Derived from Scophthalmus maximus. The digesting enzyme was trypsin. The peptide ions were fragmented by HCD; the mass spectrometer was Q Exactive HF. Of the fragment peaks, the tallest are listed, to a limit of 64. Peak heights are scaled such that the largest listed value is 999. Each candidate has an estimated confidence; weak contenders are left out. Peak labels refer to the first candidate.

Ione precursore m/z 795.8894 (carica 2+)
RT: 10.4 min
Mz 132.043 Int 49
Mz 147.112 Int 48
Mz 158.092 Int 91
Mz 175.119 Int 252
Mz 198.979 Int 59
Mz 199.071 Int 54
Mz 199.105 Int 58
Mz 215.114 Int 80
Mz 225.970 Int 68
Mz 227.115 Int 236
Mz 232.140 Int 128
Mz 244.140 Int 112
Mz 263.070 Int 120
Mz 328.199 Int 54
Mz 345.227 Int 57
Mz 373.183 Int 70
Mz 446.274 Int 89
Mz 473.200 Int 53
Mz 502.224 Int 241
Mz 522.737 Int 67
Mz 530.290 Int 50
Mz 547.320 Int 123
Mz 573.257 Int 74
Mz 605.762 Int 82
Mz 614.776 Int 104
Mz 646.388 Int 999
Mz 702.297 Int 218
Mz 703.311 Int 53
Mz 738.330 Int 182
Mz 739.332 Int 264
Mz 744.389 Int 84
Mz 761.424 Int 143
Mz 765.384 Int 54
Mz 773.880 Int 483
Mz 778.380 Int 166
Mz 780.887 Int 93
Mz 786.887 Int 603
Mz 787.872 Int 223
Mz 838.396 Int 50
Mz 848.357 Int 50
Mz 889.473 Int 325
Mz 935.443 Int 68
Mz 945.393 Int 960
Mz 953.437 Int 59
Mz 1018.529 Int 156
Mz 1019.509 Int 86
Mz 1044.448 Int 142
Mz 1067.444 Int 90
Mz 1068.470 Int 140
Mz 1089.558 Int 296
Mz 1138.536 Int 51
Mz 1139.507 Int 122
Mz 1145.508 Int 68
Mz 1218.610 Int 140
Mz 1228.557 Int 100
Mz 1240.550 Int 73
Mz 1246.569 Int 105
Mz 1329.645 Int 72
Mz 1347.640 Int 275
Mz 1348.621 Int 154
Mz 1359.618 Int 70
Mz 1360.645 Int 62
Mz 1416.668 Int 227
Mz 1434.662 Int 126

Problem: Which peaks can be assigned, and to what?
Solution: {"646.388": "y6", "945.393": "b8", "786.887": "precursor-H2O²⁺", "889.473": "y8", "1089.558": "y10", "1347.640": "y12", "175.119": "y1", "502.224": "b4", "227.115": "b2-NH3", "1416.668": "b13", "702.297": "b6", "1018.529": "y9", "761.424": "y7", "1044.448": "b9", "1218.610": "y11", "232.140": "y2", "547.320": "y5", "244.140": "b2", "1246.569": "b11", "614.776": "b11-H2O²⁺", "1228.557": "b11-H2O", "158.092": "y1-NH3", "446.274": "y4", "744.389": "y7-NH3", "215.114": "y2-NH3", "573.257": "b5", "1329.645": "y12-H2O", "1359.618": "b12", "373.183": "b3", "1145.508": "b10", "522.737": "b9²⁺", "345.227": "y3", "328.199": "y3-NH3", "473.200": "b8²⁺", "530.290": "y5-NH3"}

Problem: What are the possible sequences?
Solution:
1. SREEAEQDVTTLGR - almost certain, 99%

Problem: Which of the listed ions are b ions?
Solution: b2, b3, b4, b5, b6, b8, b9, b10, b11, b12 and b13.